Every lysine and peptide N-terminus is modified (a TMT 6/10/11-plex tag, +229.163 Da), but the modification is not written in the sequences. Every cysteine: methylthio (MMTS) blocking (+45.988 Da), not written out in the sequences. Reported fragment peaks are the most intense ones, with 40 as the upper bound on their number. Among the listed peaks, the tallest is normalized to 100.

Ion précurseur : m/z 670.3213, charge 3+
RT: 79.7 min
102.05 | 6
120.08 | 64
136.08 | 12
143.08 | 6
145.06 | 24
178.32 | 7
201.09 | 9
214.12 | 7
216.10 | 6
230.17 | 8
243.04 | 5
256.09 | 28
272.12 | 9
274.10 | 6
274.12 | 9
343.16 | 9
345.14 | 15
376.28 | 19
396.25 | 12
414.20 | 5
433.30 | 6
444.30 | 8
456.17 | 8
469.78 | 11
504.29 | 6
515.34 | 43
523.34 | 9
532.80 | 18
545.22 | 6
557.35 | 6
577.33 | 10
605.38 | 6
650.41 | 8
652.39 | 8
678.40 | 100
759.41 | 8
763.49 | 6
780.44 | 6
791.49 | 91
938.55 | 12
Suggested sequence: TLAYLFSGAAAAAEAES(ph)G
P(correct): 0.80
Other contenders: TLAYLFS(ph)GAAAAAEAESG (0.15)
Positional isomers that this scan does not fully resolve.
Organism: Mus musculus; Neutral mass: 2007.942 Da
Assignments (top candidate): 243.04 y2, 444.30 b2, 515.34 b3, 678.40 b4, 791.49 b5, 938.55 b6, 145.06 y2-H3PO4, 274.10 y3-H3PO4, 345.14 y4-H3PO4, 545.22 y6-H3PO4, 650.41 a4, 763.49 a5, 143.08 int. AA, 201.09 int. AE, 214.12 int. AAA, 216.10 int. SGA, 272.12 int. AAE, 343.16 int. AAAE, 102.05 Imm-E, 120.08 Imm-F, 136.08 Imm-Y, 230.17 tag ion

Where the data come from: Organism: Mus musculus. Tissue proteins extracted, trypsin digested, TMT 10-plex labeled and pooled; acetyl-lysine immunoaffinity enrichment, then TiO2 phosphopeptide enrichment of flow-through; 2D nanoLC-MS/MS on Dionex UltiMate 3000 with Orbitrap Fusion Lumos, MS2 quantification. Sample details: strain: C57BL/6J; material: quadriceps muscle; extract: TiO2 phosphopeptide enrichment (acetyl-lysine flow-through); sex: male; mixed groups: young, aged, aged + Corylin, pooled reference. The digestion used trypsin. MS instrument: Orbitrap Fusion Lumos.